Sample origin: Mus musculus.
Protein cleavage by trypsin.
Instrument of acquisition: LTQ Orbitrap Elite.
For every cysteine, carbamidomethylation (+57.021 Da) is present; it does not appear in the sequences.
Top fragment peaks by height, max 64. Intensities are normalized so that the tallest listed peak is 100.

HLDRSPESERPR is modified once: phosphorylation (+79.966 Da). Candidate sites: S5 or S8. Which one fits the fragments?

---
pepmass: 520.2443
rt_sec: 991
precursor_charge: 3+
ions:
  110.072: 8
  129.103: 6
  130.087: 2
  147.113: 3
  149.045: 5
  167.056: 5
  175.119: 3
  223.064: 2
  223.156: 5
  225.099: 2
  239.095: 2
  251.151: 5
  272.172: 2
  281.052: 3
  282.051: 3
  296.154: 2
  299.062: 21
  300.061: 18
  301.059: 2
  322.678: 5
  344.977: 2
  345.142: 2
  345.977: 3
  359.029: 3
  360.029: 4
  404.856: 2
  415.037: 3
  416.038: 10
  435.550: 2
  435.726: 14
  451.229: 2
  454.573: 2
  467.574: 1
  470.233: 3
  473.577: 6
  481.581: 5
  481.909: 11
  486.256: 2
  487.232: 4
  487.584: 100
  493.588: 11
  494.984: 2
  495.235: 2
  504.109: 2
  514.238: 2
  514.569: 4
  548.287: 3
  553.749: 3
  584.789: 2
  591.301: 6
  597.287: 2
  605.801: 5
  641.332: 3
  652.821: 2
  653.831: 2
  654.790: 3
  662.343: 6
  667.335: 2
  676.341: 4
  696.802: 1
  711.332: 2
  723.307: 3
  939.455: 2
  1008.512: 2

The modification resides on S5; written in full, HLDRS[Phospho]PESERPR. Localization to S5 is in line with y5++ at 322.678, b5++ at 345.142 and y7++ at 435.726; localization to S8 is not.

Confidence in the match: almost certain
Assigned peaks:
ion	m/z
y1	175.119
y2	272.172
y5++	322.678
y7++	435.726
y10++	654.790
y11++	711.332
b2	251.151
b5++	345.142
y8-H3PO4++	470.233
y9-H3PO4++	548.287
y10-H3PO4++	605.801
y11-H3PO4++	662.343
b5-H3PO4	591.301
b5-H3PO4++	296.154
a2	223.156
prec-H3PO4+++	487.584
prec-H2O+++	514.238
prec-NH3+++	514.569
imm. H	110.072